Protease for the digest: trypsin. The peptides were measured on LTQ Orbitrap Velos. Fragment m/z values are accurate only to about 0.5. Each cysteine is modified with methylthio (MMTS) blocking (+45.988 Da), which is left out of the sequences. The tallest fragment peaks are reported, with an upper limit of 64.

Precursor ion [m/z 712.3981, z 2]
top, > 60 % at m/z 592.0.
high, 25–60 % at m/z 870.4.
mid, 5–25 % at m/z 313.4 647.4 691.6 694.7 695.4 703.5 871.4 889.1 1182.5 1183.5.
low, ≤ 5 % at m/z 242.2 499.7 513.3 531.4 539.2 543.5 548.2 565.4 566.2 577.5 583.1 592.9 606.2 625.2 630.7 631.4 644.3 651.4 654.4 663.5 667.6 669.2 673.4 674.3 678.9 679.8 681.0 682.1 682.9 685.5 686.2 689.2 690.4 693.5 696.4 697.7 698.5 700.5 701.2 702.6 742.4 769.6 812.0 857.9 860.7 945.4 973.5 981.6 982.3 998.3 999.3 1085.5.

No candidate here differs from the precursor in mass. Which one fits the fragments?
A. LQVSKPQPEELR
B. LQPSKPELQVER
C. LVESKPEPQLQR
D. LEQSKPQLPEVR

The answer is B. Matching the b and y ions to the spectrum gives 4 for A, 12 for B, 3 for C and 2 for D.

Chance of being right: 0.99
Assignments:
242.2,b2
499.7,y8++
592.0,y10++
651.4,b6
703.5,prec-H2O++
870.4,y7
871.4,y7 isotope
1182.5,y10
1183.5,y10 isotope